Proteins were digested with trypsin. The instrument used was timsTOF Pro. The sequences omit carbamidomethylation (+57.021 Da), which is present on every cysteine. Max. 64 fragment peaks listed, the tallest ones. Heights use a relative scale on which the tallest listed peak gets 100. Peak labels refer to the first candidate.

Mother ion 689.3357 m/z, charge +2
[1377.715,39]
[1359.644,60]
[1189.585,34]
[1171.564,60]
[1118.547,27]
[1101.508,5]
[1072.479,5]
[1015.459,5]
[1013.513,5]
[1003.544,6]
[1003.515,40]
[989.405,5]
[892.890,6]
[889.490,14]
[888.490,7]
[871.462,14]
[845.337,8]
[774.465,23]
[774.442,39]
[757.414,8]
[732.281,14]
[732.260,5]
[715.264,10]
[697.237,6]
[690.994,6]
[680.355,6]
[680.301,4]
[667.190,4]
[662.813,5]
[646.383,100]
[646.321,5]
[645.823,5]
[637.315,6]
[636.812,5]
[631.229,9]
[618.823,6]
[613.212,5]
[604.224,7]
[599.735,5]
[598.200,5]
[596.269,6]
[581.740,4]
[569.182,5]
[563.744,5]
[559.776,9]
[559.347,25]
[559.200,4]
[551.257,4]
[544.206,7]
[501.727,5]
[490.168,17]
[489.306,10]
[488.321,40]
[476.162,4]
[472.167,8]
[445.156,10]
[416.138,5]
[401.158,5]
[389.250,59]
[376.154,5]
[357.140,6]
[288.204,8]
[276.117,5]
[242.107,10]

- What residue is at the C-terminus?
  It is arginine (R).

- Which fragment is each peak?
  y2 288.20; y3 389.25; y4 488.32; y6 646.38; y7 774.44; y8 888.49; y9 1003.52; y10 1118.55; y10^2 559.78; y11 1189.59; y12^2 645.82; b6 604.22; b7 732.28; b10 989.41; y7-NH3 757.41; y8-NH3 871.46; y10-NH3 1101.51; y10-NH3^2 551.26; y11-H2O 1171.56; y12-H2O^2 636.81; y12-NH3^2 637.32; b4-H2O 357.14; b5-H2O 472.17; b7-NH3 715.26; y12^2 13C 646.32

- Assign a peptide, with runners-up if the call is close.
  STADDNQSAVTIR - 0.99

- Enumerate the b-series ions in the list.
  b6, b7 and b10.

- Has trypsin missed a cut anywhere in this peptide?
  No.